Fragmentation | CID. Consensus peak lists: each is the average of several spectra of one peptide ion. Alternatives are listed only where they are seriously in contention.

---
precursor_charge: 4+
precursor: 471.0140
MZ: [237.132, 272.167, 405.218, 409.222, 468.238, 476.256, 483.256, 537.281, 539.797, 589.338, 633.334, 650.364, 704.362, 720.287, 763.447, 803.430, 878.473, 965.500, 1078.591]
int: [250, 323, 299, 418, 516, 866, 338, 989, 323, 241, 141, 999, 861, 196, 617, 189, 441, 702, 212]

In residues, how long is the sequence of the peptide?
The peptide is 17 residues long.

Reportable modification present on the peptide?
Nope.

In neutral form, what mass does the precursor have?
Take the m/z, subtract 1.00728, multiply what remains by 4, and you get 1880.027 Da.

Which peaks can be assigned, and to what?
b(2)	237.132
y(2)	272.167
b(4)	405.218
y(3)	409.222
int(PAALD)	468.238
b(5)	476.256
y(8)^2	483.256
y(4)	537.281
y(9)^2	539.797
b(6)	589.338
y(5)-17	633.334
y(5)	650.364
b(7)	704.362
y(6)	763.447
b(8)	803.430
y(7)	878.473
y(8)	965.500
y(9)	1078.591

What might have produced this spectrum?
{"HVPAALDVLSDILQHPR": "99%"}